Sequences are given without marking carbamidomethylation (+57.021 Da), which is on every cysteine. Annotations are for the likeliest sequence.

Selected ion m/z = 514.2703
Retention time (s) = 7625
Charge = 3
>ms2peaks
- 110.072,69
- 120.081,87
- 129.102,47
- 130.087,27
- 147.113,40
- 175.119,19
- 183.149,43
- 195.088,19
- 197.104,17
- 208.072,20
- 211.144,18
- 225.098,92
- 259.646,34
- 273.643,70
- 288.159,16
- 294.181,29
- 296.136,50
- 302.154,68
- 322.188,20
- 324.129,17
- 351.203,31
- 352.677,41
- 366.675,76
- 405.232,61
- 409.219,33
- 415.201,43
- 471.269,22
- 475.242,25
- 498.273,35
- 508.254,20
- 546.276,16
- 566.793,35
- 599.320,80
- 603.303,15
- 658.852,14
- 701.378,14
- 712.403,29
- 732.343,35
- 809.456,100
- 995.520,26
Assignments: immonium H at 110.072 | immonium F at 120.081 | y(1)-H2O at 129.102 | y(1)-NH3 at 130.087 | y(1) at 147.113 | internal-PI-CO at 183.149 | internal-HG at 195.088 | a(2) at 197.104 | internal-PI at 211.144 | b(2) at 225.098 | b(5) 2+ at 273.643 | y(2) at 294.181 | b(3) at 296.136 | b(6) 2+ at 302.154 | internal-HAI at 322.188 | internal-HGE at 324.129 | y(3) at 351.203 | b(7) 2+ at 366.675 | y(7) 2+ at 405.232 | b(4) at 409.219 | b(8) 2+ at 415.201 | y(4) at 498.273 | b(5) at 546.276 | y(10) 2+ at 566.793 | y(5) at 599.320 | b(6) at 603.303 | y(12) 2+ at 658.852 | y(6) at 712.403 | b(7) at 732.343 | y(7) at 809.456 | y(9) at 995.520
Peptide call: SHAIHGEPITFGFK (99%)
Mods: none
Mass error: +3.7 ppm
Stretches of unproven order: S1-H2

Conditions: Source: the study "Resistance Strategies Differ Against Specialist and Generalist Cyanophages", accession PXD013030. Sample details: organism: Synechococcus; treatment: cyanophage infection. The protein sample was treated with trypsin for digestion. MS/MS on Q Exactive, fragmentation by HCD.